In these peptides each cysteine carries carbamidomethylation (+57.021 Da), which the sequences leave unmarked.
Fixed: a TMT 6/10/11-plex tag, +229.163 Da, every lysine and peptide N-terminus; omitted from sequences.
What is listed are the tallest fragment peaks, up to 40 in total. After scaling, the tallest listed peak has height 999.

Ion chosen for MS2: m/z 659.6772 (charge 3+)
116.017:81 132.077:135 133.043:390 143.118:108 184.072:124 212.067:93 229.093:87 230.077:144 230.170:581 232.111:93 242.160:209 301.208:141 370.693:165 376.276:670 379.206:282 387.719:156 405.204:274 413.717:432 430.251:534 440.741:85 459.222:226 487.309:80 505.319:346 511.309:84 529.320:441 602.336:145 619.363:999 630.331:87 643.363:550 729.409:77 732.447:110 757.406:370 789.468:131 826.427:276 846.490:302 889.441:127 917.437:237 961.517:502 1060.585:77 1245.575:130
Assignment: AEVNNCVDGGINEK
Match confidence: confident, 99%
Not ruled out: none in contention
Modified residues: only the fixed ones
Chemical formula: C76[13C]8H139N21[15N]2O29S
Mass error: +3.0 ppm
Explained intensity: 72%
Backbone bonds with an ion: 13 of 13
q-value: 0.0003
From protein: Myosin light chain kinase, smooth muscle (MYLK, A0A669DNV4)
Position in protein: 836-849
Organism: Oreochromis niloticus
Fragment assignments: [(133.043, "immonium C(cam)"), (229.093, "internal-NN"), (230.077, "internal-DGG"), (230.170, "cleaved tag"), (301.208, "b1"), (376.276, "y1"), (430.251, "b2"), (487.309, "y2-H2O"), (505.319, "y2"), (511.309, "b3-H2O"), (529.320, "b3"), (602.336, "y3-NH3"), (619.363, "y3"), (643.363, "b4"), (729.409, "a5"), (732.447, "y4"), (757.406, "b5"), (789.468, "y5"), (846.490, "y6"), (889.441, "a6"), (917.437, "b6"), (961.517, "y7"), (1060.585, "y8"), (1245.575, "b10")]

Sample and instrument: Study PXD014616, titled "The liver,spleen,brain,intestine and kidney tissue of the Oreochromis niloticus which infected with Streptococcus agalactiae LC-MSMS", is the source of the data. Species: Oreochromis niloticus niloticus. The proteins had been digested by trypsin. Run on Q Exactive, fragmented with HCD.